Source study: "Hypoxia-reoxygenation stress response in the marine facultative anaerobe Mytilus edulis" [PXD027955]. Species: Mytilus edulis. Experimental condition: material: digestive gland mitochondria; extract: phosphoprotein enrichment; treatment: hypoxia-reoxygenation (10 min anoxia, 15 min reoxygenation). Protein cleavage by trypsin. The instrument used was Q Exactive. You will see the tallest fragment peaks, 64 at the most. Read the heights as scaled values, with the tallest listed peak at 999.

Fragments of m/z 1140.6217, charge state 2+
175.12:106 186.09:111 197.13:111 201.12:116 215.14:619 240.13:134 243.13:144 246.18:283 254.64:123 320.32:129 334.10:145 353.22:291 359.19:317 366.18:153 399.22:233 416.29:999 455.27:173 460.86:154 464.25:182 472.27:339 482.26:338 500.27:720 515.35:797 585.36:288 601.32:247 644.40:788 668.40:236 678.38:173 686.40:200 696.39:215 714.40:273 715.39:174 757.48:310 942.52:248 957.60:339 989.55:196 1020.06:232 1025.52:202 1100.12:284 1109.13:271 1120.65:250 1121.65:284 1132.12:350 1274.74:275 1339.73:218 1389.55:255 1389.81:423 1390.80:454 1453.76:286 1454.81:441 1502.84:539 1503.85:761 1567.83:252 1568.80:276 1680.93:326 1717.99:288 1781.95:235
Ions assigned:
- 416.29: y4
- 515.35: y5
- 644.40: y6
- 1503.85: y14-CH4SO 13C
- 500.27: b4
- 215.14: a2
- 1502.84: y14-CH4SO
- 1132.12: precursor-NH3^2+
- 472.27: a4
- 957.60: y9
- 482.26: b4-H2O
- 359.19: internal-KET
- 757.48: y7
- 353.22: b3-H2O
- 1453.76: y13
- 1121.65: y10 13C
- 246.18: y2
- 1274.74: y12-CH4SO
- 714.40: b6
- 1120.65: y10
- 942.52: b8
- 601.32: b5
- 399.22: internal-IEVG
- 696.39: b6-H2O
- 334.10: internal-DM[Oxidation]A
- 243.13: b2
- 201.12: internal-SL
Proposed sequence: EIKETLIDM[Oxidation]AYSLIEVGLVK (99%)
Formula: C103H174N22O33S | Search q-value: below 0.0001 | Protein's organism: Mytilus edulis | Measured neutral mass: 2279.229 Da | Order taken from the database: E1-I2, K3-E4, M9-A10, S12-L13, G17-L18, V19-K20